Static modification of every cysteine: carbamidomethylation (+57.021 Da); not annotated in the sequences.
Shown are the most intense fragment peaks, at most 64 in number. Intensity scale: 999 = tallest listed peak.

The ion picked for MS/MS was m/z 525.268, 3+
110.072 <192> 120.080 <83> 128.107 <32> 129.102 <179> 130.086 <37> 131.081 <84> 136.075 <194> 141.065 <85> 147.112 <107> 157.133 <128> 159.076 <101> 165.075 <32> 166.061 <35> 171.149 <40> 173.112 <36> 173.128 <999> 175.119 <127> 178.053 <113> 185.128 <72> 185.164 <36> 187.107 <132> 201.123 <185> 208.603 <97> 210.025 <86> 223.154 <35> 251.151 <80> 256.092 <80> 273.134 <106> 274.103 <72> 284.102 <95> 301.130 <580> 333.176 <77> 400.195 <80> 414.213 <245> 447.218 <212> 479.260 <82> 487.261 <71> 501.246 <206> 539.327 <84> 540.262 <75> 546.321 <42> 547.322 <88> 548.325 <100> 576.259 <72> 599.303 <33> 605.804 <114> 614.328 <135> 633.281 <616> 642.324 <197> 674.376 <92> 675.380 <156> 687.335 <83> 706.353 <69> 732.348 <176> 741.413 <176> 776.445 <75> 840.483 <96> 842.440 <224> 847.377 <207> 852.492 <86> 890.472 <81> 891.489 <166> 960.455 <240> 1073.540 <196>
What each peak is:
| m/z | ion |
|---|---|
| 147.11 | y(1) |
| 333.18 | y(3) |
| 447.22 | y(4) |
| 576.26 | y(5) |
| 633.28 | y(6) |
| 732.35 | y(7) |
| 847.38 | y(8) |
| 960.46 | y(9) |
| 1073.54 | y(10) |
| 605.80 | y(11)^2 |
| 687.34 | y(12)^2 |
| 201.12 | b(2) |
| 501.25 | b(4) |
| 614.33 | b(5) |
| 842.44 | b(7) |
| 129.10 | y(1)-H2O |
| 130.09 | y(1)-NH3 |
| 173.13 | a(2) |
| 223.15 | internal HI-CO |
| 251.15 | internal HI |
| 273.13 | internal YH-CO |
| 301.13 | internal YH |
| 400.20 | internal VYH |
| 414.21 | internal YHI |
| 479.26 | internal HILD |
| 110.07 | H immonium |
| 136.08 | Y immonium |
Likeliest peptide: TVYHILDVGENGEK
ID confidence: 0.99
Molecular formula: C69H108N18O24
Calculated mass: 1572.7784 Da
Explained intensity: 63%
Protein match: Luciferase-like monooxygenase (RAM_02925, A0A9R0NR31)
Location: 231-244
Organism: Amycolatopsis mediterranei
Observed mass: 1572.782 Da

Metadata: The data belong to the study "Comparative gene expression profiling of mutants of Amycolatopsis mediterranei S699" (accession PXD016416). The sample is from Amycolatopsis mediterranei S699. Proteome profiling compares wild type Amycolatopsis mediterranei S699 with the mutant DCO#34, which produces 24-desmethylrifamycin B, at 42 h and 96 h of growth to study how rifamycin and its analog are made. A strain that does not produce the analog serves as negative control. Sample conditions: material: cells. The peptides come from proteins digested with trypsin. Spectra were acquired on Q Exactive.